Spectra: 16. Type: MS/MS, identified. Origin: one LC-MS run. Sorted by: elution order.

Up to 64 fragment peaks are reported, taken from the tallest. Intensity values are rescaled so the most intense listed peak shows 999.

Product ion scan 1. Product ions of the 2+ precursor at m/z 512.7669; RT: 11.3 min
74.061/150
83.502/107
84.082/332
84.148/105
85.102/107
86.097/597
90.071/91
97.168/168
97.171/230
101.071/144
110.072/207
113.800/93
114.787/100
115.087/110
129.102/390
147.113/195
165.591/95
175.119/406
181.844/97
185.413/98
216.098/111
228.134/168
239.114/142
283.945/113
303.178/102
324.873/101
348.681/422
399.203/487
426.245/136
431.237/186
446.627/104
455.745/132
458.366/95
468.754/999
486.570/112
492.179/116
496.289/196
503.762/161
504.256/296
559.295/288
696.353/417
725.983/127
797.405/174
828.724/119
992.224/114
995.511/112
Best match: GGLTHQQQR
Confidence in the match: near certain, 99%
Formula: C41H69N17O14; Error: -1.7 ppm; Matched intensity: 48%; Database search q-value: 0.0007; Protein match: Combover, isoform A (cmb, Q9VU76); Order not shown by the fragments: none
Fragment ions:
175.119	y1
303.178	y2
431.237	y3
559.295	y4
696.353	y5
348.681	y5^2
797.405	y6
399.203	y6^2
455.745	y7^2
228.134	b3
503.762	precursor-18^2
504.256	precursor-17^2
239.114	int(TH)
74.061	T immonium
86.097	L/I immonium
101.071	Q immonium
110.072	H immonium

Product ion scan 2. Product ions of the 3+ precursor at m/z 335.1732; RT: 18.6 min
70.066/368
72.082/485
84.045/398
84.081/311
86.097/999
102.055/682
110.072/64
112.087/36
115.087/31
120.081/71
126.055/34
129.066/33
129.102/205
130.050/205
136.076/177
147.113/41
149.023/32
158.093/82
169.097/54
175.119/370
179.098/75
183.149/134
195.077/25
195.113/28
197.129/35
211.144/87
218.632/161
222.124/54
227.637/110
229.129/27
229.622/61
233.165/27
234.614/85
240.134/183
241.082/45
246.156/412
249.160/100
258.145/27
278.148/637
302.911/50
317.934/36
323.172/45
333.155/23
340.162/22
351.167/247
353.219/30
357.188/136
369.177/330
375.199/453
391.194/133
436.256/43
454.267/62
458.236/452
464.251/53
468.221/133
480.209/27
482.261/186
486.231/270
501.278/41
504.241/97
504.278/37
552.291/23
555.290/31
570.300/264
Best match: EKELEEAR
Confidence in the match: near certain, 99%
Formula: C41H70N12O17; Error: -0.4 ppm; Matched intensity: 50%; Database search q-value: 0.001; Protein match: Rhea, isoform B (rhea, Q9VSL8); Order not shown by the fragments: E1-K2, E3-L4
Fragment ions:
175.119	y1
246.156	y2
375.199	y3
504.241	y4
258.145	b2
158.093	y1-17
229.129	y2-17
357.188	y3-18
179.098	y3-18^2
486.231	y4-18
240.134	b2-18
369.177	b3-18
482.261	b4-18
102.055	a1
84.045	E-18 immonium
84.081	K-17 immonium
86.097	L/I immonium
112.087	R-17 immonium

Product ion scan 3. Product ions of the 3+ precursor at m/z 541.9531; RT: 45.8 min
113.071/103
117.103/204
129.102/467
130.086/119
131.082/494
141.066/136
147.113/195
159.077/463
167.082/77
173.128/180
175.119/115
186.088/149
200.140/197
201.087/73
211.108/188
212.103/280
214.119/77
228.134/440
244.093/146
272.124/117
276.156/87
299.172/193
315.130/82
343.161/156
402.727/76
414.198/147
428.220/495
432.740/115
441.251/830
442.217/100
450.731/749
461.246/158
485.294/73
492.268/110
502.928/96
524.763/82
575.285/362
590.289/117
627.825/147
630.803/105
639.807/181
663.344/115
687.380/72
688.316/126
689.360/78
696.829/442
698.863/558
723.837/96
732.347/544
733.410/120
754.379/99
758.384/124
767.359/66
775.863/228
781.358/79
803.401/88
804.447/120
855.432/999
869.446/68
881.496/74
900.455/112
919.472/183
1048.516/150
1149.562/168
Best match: VQAAAEAKPPAEANTR
Confidence in the match: near certain, 99%
Formula: C68H114N22O24; Error: -0.1 ppm; Matched intensity: 34%; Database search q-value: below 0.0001; Order not shown by the fragments: V1-Q2, A5-A7, P10-A11, A13-T15
Fragment ions:
175.119	y1
461.246	y4
590.289	y5
758.384	y7
855.432	y8
428.220	y8^2
492.268	y9^2
627.825	y12^2
663.344	y13^2
698.863	y14^2
228.134	b2
299.172	b3
754.379	y15-17^2
211.108	b2-17
200.140	a2
214.119	int(AAA)
272.124	int(AAE)
315.130	int(EAN)
343.161	int(AAAE)
Probable second peptide in the scan: ASANETEDASEKLEK, charge 3, m/z 541.26; its peaks: y1 147.113, b2 159.077, y2 276.156, y6 733.410, y7 804.447, y8 919.472, y9 1048.516, y10 1149.562

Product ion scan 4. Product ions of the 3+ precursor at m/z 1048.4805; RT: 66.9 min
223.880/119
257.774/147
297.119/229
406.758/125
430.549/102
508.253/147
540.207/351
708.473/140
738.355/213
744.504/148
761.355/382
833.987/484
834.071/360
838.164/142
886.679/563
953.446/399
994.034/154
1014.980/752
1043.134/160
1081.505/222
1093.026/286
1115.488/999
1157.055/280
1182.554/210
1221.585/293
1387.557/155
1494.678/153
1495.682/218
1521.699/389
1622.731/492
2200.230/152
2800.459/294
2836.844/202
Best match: [-17.0265]-QGQEGGYQQRPPGQQPNQTQSQGQYQSR
Confidence in the match: very likely, 90%
Formula: C129H195N45O48; Error: -0.1 ppm; Matched intensity: 60%; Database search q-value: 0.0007; Protein match: Protein argonaute-2 (AGO2, Q9VUQ5); Order not shown by the fragments: Q1-Q3, E4-G6, Y7-Q8, P11-Q14, P16-Q18, S21-Q22, G23-R28
Fragment ions:
738.355	y6
953.446	y8
1081.505	y9
1182.554	y10
1521.699	y13
761.355	y13^2
1014.980	y18^2
1093.026	y19^2
1157.055	y20^2
297.119	b3
540.207	b6
1115.488	b10
1494.678	b14
1622.731	b15
508.253	int(PPGQQ)
1495.682	b14 13C

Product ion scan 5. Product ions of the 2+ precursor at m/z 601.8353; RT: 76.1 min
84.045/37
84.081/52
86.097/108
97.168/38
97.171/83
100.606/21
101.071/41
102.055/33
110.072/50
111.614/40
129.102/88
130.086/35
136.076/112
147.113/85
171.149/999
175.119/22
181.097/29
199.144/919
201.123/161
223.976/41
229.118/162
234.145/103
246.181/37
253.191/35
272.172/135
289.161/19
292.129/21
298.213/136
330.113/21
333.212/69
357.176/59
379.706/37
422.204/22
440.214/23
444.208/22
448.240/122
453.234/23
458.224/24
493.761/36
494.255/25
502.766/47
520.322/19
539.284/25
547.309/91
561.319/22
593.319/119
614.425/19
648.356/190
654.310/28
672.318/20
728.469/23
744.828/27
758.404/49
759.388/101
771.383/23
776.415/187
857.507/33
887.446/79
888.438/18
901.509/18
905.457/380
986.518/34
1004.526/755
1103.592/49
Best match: VVVEQTVDVSK
Confidence in the match: near certain, 99%
Formula: C52H91N13O19; Error: +0.5 ppm; Matched intensity: 83%; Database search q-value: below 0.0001; Protein match: Filamin-A (cher, Q9VEN1); Order not shown by the fragments: none
Fragment ions:
147.113	y1
234.145	y2
333.212	y3
448.240	y4
547.309	y5
648.356	y6
776.415	y7
905.457	y8
453.234	y8^2
1004.526	y9
502.766	y9^2
1103.592	y10
199.144	b2
298.213	b3
129.102	y1-18
130.086	y1-17
758.404	y7-18
759.388	y7-17
379.706	y7-18^2
887.446	y8-18
888.438	y8-17
986.518	y9-18
493.761	y9-18^2
494.255	y9-17^2
171.149	a2
593.319	precursor-17^2
201.123	int(TV)
229.118	int(VE)
357.176	int(VEQ)
444.208	int(QTVD)
458.224	int(VEQT)
84.045	E-18 immonium
84.081	K-17 immonium
101.071	Q immonium
102.055	E immonium

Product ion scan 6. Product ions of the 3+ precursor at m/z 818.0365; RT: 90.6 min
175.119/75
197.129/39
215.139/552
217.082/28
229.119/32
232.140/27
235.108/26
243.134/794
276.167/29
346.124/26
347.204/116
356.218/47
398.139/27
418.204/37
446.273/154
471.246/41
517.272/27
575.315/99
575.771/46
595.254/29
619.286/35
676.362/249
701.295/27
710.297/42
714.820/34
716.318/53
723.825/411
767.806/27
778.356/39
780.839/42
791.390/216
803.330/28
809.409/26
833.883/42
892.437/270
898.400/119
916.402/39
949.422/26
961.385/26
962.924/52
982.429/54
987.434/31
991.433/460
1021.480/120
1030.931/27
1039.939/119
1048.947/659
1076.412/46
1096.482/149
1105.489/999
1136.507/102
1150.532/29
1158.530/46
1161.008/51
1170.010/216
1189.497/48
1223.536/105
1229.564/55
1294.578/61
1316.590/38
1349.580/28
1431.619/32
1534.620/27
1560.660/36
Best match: LEIDGEERSEASDETDTEVATR
Confidence in the match: near certain, 99%
Formula: C97H158N28O46; Error: -0.3 ppm; Matched intensity: 84%; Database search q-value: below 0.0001; Protein match: Serine/threonine-protein phosphatase 4 regulatory subunit 2 (PPP4R2r, Q9W2U4); Order not shown by the fragments: R8-E10
Fragment ions:
175.119	y1
276.167	y2
347.204	y3
446.273	y4
575.315	y5
676.362	y6
791.390	y7
892.437	y8
1021.480	y9
1136.507	y10
1223.536	y11
1294.578	y12
833.883	y15^2
898.400	y16^2
962.924	y17^2
991.433	y18^2
1048.947	y19^2
1105.489	y20^2
1170.010	y21^2
243.134	b2
356.218	b3
471.246	b4
1158.530	b10
1229.564	b11
1316.590	b12
1431.619	b13
716.318	b13^2
1560.660	b14
780.839	b14^2
982.429	y18-18^2
1039.939	y19-18^2
1096.482	y20-18^2
1161.008	y21-18^2
215.139	a2
217.082	int(SE)
229.119	int(ID)
346.124	int(DET)

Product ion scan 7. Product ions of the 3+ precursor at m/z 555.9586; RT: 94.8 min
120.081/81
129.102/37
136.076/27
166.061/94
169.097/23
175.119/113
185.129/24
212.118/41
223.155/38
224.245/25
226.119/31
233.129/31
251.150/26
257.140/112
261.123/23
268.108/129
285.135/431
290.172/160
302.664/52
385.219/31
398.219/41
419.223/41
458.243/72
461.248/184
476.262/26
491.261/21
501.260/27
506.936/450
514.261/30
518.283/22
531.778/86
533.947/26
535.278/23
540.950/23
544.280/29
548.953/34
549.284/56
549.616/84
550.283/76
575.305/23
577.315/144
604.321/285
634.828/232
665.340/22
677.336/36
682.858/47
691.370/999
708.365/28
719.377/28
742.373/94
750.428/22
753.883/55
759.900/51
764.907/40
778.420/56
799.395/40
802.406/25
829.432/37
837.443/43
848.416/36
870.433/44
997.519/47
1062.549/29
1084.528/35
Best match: FHIDRPAPQPAFNR
Confidence in the match: near certain, 99%
Formula: C76H112N24O19; Error: +0.2 ppm; Matched intensity: 70%; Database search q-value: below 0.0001; Protein match: DNA polymerase alpha catalytic subunit (PolA1, P26019); Order not shown by the fragments: P6-A7, P8-Q9, P10-N13
Fragment ions:
175.119	y1
604.321	y5
302.664	y5^2
829.432	y7
997.519	y9
577.315	y10^2
634.828	y11^2
691.370	y12^2
461.248	y12^3
759.900	y13^2
506.936	y13^3
285.135	b2
398.219	b3
837.443	b7
419.223	b7^2
1062.549	b9
531.778	b9^2
682.858	y12-17^2
257.140	a2
550.283	precursor-17^3
169.097	int(PA)
223.155	int(HI-28)
226.119	int(PQ)
251.150	int(HI)
385.219	int(IDR)
491.261	int(PAPQP)
120.081	F immonium

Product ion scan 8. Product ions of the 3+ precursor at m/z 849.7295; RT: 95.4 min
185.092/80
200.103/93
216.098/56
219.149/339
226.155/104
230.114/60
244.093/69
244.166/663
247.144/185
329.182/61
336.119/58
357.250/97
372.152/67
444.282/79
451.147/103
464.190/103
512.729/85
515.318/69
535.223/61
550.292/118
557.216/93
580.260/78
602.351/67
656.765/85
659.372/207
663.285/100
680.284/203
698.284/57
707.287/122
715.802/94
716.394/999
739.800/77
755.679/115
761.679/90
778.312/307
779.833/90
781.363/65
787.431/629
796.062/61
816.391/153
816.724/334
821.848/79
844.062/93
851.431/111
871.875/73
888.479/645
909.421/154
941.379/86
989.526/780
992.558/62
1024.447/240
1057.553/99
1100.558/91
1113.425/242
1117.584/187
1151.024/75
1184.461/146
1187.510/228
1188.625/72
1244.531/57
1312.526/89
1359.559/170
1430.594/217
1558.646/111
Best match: FVPHNDAQDYGDAQTTAGGSASLPK
Confidence in the match: near certain, 99%
Formula: C109H163N31O40; Error: -0.3 ppm; Matched intensity: 77%; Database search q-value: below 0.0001; Protein match: LD22513p (Rcd1, Q8T076); Order not shown by the fragments: F1-V2, P3-A7, P24-K25
Fragment ions:
244.166	y2
357.250	y3
444.282	y4
515.318	y5
602.351	y6
659.372	y7
716.394	y8
787.431	y9
888.479	y10
989.526	y11
1117.584	y12
1188.625	y13
1151.024	y23^2
247.144	b2
781.363	b7
909.421	b8
1024.447	b9
512.729	b9^2
1187.510	b10
1244.531	b11
1359.559	b12
680.284	b12^2
1430.594	b13
715.802	b13^2
1558.646	b14
779.833	b14^2
226.155	y2-18
1100.558	y12-17
550.292	y12-18^2
707.287	b13-17^2
821.848	b15-17^2
871.875	b16-18^2
219.149	a2
844.062	precursor-17^3
200.103	int(AQ)
216.098	int(GSA)
230.114	int(QT)
244.093	int(QD)
336.119	int(DYG)
372.152	int(GDAQ)
451.147	int(DYGD)
464.190	int(PHND)
535.223	int(PHNDA)
663.285	int(PHNDAQ)

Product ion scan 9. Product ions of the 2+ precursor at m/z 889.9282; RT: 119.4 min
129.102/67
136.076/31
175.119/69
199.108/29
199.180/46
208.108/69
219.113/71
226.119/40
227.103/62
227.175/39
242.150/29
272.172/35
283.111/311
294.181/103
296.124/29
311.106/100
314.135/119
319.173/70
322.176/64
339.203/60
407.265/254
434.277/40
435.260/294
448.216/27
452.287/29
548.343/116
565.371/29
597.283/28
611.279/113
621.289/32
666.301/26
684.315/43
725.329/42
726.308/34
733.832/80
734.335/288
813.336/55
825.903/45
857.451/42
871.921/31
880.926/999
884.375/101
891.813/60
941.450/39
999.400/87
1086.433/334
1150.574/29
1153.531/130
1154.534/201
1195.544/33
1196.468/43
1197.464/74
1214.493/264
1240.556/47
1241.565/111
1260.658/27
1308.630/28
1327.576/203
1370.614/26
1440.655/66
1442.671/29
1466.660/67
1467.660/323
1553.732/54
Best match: QPLLLQSDASDYEGSR
Confidence in the match: near certain, 99%
Formula: C75H119N21O29; Error: -3.6 ppm; Matched intensity: 55%; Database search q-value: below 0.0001; Order not shown by the fragments: G14-S15
Fragment ions:
175.119	y1
319.173	y3
448.216	y4
611.279	y5
726.308	y6
813.336	y7
884.375	y8
999.400	y9
1086.433	y10
1214.493	y11
1327.576	y12
1440.655	y13
1553.732	y14
825.903	y15^2
226.119	b2
339.203	b3
452.287	b4
565.371	b5
1197.464	y11-17
208.108	b2-18
322.176	b3-17
434.277	b4-18
435.260	b4-17
548.343	b5-17
1150.574	b11-18
1442.671	b13-18
880.926	precursor-18^2
199.180	int(LL-28)
227.175	int(LL)
242.150	int(LQ)
136.076	Y immonium

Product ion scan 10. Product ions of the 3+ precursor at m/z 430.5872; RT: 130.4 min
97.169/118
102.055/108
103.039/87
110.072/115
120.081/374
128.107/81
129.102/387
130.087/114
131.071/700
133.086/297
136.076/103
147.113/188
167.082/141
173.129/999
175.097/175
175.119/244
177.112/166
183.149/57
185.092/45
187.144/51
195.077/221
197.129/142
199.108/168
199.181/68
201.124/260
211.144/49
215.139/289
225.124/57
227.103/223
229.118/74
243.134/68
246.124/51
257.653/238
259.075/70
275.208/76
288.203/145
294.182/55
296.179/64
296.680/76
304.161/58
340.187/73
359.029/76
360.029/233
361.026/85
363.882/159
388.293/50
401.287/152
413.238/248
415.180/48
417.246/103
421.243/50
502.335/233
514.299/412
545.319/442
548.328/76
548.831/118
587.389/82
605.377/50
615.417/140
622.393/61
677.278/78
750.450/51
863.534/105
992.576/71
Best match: SLPELQAYLKK
Confidence in the match: near certain, 99%
Formula: C60H100N14O17; Error: +0.5 ppm; Matched intensity: 32%; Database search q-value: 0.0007; Protein match: Thioredoxin domain-containing protein 5 homolog (prtp, Q9VYV3); Order not shown by the fragments: S1-L2, A7-Y8
Fragment ions:
147.113	y1
275.208	y2
388.293	y3
622.393	y5
750.450	y6
863.534	y7
992.576	y8
545.319	y9^2
363.882	y9^3
201.124	b2
129.102	y1-18
130.087	y1-17
173.129	a2
340.187	int(LPE)
102.055	E immonium
136.076	Y immonium

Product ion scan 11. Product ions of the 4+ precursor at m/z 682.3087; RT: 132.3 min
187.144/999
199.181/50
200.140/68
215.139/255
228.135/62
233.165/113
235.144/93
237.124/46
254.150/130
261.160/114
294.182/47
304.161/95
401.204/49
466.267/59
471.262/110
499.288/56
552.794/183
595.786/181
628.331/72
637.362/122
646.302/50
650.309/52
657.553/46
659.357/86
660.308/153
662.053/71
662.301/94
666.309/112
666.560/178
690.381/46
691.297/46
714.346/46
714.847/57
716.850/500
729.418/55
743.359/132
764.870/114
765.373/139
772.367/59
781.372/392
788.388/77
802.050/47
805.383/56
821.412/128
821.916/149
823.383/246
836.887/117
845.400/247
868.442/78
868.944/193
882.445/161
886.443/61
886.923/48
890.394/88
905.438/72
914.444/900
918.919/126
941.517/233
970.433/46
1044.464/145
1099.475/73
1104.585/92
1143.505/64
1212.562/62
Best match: KQELEDM[+15.9949]M[+15.9949]QELETRIEEEEER
Confidence in the match: near certain, 99%
Formula: C109H180N30O47S2; Error: -0.1 ppm; Matched intensity: 29%; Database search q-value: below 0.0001; Order not shown by the fragments: K1-L4, T13-E19, E20-R21
Fragment ions:
304.161	y2
595.786	y9^2
660.308	y10^2
716.850	y11^2
781.372	y12^2
845.400	y13^2
918.919	y14^2
499.288	b4
628.331	b5
743.359	b6
890.394	b7
772.367	y12-18^2
836.887	y13-17^2
886.923	y14-64^2
666.309	precursor-64^4
666.560	precursor-64^4 13C
Probable second peptide in the scan: TIGELTSKIEM[+15.9949]QNDTAFK, charge 3, m/z 681.34; its peaks: b2 215.139, y2 294.182, b4 401.204, y4 466.267, y8 970.433, y9 1099.475, y10 1212.562

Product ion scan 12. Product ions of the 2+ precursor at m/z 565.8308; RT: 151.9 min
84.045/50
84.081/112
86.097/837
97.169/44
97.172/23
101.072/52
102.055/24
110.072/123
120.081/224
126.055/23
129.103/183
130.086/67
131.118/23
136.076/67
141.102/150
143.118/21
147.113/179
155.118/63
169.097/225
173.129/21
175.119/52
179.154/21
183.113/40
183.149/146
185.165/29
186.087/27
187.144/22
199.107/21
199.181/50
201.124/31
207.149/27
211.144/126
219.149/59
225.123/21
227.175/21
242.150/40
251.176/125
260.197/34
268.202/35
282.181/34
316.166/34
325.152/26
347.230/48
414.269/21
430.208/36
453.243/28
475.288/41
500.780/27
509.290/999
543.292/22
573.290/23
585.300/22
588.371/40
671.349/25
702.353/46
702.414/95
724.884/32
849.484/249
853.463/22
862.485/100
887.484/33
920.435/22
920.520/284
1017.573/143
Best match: IPAFNIQSLK
Confidence in the match: near certain, 99%
Formula: C53H87N13O14; Error: -2.2 ppm; Matched intensity: 78%; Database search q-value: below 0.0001; Protein match: E3 ubiquitin-protein ligase Smurf1 (Smurf, Q9V853); Order not shown by the fragments: none
Fragment ions:
147.113	y1
260.197	y2
347.230	y3
475.288	y4
588.371	y5
702.414	y6
849.484	y7
920.520	y8
1017.573	y9
509.290	y9^2
211.144	b2
282.181	b3
543.292	b5
129.103	y1-18
130.086	y1-17
500.780	y9-17^2
853.463	b8-18
183.149	a2
141.102	int(PA-28)
169.097	int(PA)
173.129	int(SL-28)
183.113	int(SL-18)
201.124	int(SL)
242.150	int(IQ)
316.166	int(PAF)
430.208	int(PAFN)
671.349	int(PAFNIQ)
84.045	Q-17 immonium
84.081	K-17 immonium
86.097	L/I immonium
101.072	Q immonium
120.081	F immonium

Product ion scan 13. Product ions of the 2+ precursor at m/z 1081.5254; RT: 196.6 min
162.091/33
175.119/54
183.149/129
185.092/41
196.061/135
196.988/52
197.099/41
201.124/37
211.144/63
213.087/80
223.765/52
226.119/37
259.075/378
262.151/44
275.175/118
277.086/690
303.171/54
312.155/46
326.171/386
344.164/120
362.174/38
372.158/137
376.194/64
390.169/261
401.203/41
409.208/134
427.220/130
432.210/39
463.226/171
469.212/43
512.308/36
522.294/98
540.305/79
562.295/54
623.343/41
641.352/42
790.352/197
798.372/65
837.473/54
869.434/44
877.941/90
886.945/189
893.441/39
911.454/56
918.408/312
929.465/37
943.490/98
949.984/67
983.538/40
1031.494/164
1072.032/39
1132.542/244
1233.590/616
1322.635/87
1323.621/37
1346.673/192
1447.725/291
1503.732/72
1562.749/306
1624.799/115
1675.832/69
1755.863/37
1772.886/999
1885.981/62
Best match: EM[+15.9949]IPLDTITTLQC[+125.0477]VSNSR
Confidence in the match: near certain, 99%
Formula: C90H152N24O33S2; Error: -1.5 ppm; Matched intensity: 80%; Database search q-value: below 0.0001; Protein match: Rho GTPase activating protein at 15B, isoform C (RhoGAP15B, Q9VX92); Order not shown by the fragments: E1-M2
Fragment ions:
175.119	y1
262.151	y2
376.194	y3
463.226	y4
562.295	y5
790.352	y6
918.408	y7
1031.494	y8
1132.542	y9
1233.590	y10
1346.673	y11
1447.725	y12
1562.749	y13
1675.832	y14
1772.886	y15
886.945	y15^2
1885.981	y16
943.490	y16^2
277.086	b2
390.169	b3
929.465	b8
1755.863	y15-17
877.941	y15-18^2
213.087	b2-64
259.075	b2-18
326.171	b3-64
372.158	b3-18
469.212	b4-18
798.372	b7-18
911.454	b8-18
362.174	a3
183.149	int(IP-28)
211.144	int(IP)
427.220	int(PLDT)
540.305	int(PLDTI)
641.352	int(PLDTIT)

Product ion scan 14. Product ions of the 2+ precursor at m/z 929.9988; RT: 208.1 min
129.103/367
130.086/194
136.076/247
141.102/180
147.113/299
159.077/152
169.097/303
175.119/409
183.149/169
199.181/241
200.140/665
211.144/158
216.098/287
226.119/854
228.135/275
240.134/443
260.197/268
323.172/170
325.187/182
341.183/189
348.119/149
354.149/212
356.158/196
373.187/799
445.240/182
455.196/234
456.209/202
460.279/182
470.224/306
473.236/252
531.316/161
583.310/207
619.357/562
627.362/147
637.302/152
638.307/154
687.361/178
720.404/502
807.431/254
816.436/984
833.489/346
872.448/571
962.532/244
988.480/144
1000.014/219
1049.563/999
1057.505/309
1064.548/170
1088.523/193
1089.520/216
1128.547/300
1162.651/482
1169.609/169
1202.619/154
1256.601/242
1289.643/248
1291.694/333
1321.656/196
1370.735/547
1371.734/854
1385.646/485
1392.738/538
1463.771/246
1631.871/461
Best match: NLPAATEISEITPIFSR
Confidence in the match: near certain, 99%
Formula: C83H135N21O27; Error: -0.3 ppm; Matched intensity: 42%; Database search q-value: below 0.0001; Order not shown by the fragments: N1-L2, P13-S16
Fragment ions:
175.119	y1
619.357	y5
720.404	y6
833.489	y7
962.532	y8
1049.563	y9
1162.651	y10
1291.694	y11
1392.738	y12
1463.771	y13
1631.871	y15
816.436	y15^2
228.135	b2
325.187	b3
807.431	y15-18^2
200.140	a2
240.134	int(PAA)
341.183	int(PAAT)
470.224	int(PAATE)
583.310	int(PAATEI)
Probable second peptide in the scan: SATNVEQAFM[+15.9949]TMAAEIK, charge 2, m/z 929.44; its peaks: y1 147.113, b2 159.077, y2 260.197, y4 460.279, b5 473.236, y5 531.316, y9 1057.505, y10 1128.547, y11 1256.601, y12 1385.646

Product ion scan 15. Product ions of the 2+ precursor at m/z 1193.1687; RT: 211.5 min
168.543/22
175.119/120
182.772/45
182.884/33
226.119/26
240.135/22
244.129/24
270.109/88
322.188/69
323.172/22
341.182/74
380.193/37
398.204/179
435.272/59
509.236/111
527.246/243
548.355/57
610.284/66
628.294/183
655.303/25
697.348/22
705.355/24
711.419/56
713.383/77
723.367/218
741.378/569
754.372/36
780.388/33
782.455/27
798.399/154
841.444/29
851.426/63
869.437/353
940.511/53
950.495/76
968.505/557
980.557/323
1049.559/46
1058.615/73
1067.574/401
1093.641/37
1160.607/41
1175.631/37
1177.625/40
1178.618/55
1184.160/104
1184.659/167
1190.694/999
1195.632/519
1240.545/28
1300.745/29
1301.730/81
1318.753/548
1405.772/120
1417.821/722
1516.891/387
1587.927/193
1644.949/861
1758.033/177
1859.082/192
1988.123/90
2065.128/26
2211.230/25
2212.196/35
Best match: GPDKETIGAVVQPLPTAYLIFR
Confidence in the match: very likely, 90%
Formula: C111H177N27O31; Error: +5.2 ppm; Matched intensity: 96%; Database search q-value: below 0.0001; Order not shown by the fragments: G1-D3, P15-T16
Fragment ions:
175.119	y1
322.188	y2
435.272	y3
548.355	y4
711.419	y5
782.455	y6
980.557	y8
1093.641	y9
1190.694	y10
1318.753	y11
1417.821	y12
1516.891	y13
1587.927	y14
1644.949	y15
1758.033	y16
1859.082	y17
1988.123	y18
1058.615	y19^2
270.109	b3
398.204	b4
527.246	b5
628.294	b6
741.378	b7
798.399	b8
869.437	b9
968.505	b10
1067.574	b11
1195.632	b12
1405.772	b14
1300.745	y11-18
1301.730	y11-17
380.193	b4-18
509.236	b5-18
610.284	b6-18
723.367	b7-18
780.388	b8-18
851.426	b9-18
950.495	b10-18
1049.559	b11-18
1177.625	b12-18
713.383	a7
841.444	a9
940.511	a10
1184.160	precursor-18^2
1184.659	precursor-17^2
226.119	int(QP)
244.129	int(DK)
341.182	int(PDK)
1178.618	b12-18 13C

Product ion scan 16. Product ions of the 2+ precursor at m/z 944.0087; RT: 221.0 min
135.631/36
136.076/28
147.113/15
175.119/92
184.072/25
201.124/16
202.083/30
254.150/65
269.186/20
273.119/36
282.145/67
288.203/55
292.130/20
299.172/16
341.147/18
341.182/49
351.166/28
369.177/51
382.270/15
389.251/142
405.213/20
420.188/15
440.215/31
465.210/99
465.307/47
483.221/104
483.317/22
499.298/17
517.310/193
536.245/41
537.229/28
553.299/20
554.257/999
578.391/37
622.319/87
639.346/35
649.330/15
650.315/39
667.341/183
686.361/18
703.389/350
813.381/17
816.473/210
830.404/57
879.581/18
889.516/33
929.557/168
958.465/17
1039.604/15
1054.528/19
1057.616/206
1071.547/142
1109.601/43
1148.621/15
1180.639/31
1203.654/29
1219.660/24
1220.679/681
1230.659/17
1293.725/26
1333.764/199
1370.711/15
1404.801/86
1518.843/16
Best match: [-17.0265]-QGISNAIYQLLWQTLR
Confidence in the match: near certain, 99%
Formula: C87H135N23O24; Error: -1.2 ppm; Matched intensity: 89%; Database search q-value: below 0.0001; Protein match: THO complex subunit 2 (tho2, E2QCS8); Order not shown by the fragments: Q1-I3
Fragment ions:
175.119	y1
288.203	y2
389.251	y3
517.310	y4
703.389	y5
816.473	y6
929.557	y7
1057.616	y8
1220.679	y9
1333.764	y10
1404.801	y11
1518.843	y12
282.145	b3
369.177	b4
483.221	b5
554.257	b6
667.341	b7
830.404	b8
958.465	b9
1071.547	b10
1370.711	b12
499.298	y4-18
686.361	y5-17
1039.604	y8-18
1203.654	y9-17
351.166	b4-18
465.210	b5-18
536.245	b6-18
537.229	b6-17
649.330	b7-18
650.315	b7-17
813.381	b8-17
1054.528	b10-17
254.150	a3
341.182	a4
639.346	a7
184.072	int(SN-18)
201.124	int(IS)
202.083	int(SN)
273.119	int(SNA)
292.130	int(YQ)
299.172	int(NAI)
405.213	int(IYQ)
136.076	Y immonium

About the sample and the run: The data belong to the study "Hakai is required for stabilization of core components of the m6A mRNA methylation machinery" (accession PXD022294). The sample was obtained from Drosophila melanogaster. Experimental condition: strain: S2R+; material: cells; genotype: control knockdown (lacZ dsRNA). The enzyme used for digestion was trypsin. How were the spectra acquired? On Q Exactive Plus, using HCD.